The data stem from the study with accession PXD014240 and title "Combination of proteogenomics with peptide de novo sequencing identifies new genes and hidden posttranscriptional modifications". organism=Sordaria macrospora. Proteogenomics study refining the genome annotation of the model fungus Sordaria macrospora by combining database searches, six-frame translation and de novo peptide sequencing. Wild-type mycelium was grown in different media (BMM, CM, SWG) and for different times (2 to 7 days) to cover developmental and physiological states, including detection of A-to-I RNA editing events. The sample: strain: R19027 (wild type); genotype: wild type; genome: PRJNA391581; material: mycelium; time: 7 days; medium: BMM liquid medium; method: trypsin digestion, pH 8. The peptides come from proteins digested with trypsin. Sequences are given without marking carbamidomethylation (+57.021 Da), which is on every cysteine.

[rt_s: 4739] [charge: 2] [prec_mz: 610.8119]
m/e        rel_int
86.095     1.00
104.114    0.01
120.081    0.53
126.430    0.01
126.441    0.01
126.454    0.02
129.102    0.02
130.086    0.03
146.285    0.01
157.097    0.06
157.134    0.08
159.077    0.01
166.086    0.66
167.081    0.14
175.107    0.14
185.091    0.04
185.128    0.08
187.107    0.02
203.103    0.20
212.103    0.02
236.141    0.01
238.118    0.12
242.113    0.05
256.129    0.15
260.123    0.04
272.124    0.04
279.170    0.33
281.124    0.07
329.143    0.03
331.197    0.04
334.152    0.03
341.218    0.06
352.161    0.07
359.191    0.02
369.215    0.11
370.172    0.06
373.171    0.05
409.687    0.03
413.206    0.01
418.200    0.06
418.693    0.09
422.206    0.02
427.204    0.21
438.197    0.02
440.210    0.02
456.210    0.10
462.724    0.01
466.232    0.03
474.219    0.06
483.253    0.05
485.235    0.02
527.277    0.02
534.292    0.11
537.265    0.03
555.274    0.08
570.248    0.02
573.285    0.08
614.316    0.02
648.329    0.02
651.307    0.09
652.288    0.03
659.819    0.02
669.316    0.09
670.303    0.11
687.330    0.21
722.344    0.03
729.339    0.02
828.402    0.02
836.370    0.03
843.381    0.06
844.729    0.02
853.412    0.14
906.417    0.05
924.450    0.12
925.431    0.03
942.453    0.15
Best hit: TTGVDVNPSALF
Conf.: 0.99
Modified residues: none
Calculated mass: 1219.6085 Da
Error: +0.6 ppm
Explained intensity: 78%
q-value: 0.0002
Protein: Alpha-1,4 glucan phosphorylase (SMACR_09126, A0A8S8ZGG3)
Protein positions: 604-615
Organism: Sordaria macrospora
Peptide ends: one end was not made by the enzyme
Order not shown by the fragments: P8-A10
Assigned peaks: 166.09 (y1) | 279.17 (y2) | 534.29 (y5) | 648.33 (y6) | 203.10 (b2) | 260.12 (b3) | 359.19 (b4) | 474.22 (b5) | 573.29 (b6) | 687.33 (b7) | 942.45 (b10) | 185.09 (b2-H2O) | 242.11 (b3-H2O) | 456.21 (b5-H2O) | 555.27 (b6-H2O) | 669.32 (b7-H2O) | 670.30 (b7-NH3) | 853.41 (b9-H2O) | 924.45 (b10-H2O) | 925.43 (b10-NH3) | 175.11 (a2) | 331.20 (a4) | 129.10 (GV-CO internal) | 157.10 (GV internal) | 157.13 (AL-CO internal) | 159.08 (TG internal) | 185.13 (AL internal) | 212.10 (NP internal) | 238.12 (PSA-H2O internal) | 256.13 (PSA internal) | 272.12 (GVD internal) | 329.14 (DVN internal) | 369.22 (PSAL internal) | 370.17 (NPSA internal) | 373.17 (TGVD internal) | 86.10 (imm. L/I) | 120.08 (imm. F)